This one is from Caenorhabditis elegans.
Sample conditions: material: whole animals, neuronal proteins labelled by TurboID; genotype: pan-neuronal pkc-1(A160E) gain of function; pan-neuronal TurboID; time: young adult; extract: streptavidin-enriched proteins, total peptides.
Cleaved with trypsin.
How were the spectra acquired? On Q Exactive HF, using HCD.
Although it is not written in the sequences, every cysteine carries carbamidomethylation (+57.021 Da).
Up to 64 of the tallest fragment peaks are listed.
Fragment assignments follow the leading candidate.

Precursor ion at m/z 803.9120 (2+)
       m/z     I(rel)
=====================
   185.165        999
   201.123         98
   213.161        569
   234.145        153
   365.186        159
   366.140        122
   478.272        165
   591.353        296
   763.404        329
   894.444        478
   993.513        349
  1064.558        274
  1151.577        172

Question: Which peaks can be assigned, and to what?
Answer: y2 +SK 234.145 | y3 +M 365.186 | y4 +L 478.272 | y5 +L 591.353 | y7 +GD 763.404 | y8 +M 894.444 | y9 +V 993.513 | y10 +A 1064.558 | y11 +S 1151.577 | b2 +LV 213.161 | a2 185.165

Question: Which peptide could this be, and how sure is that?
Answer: LVENSAVMGDLLMSK (99%)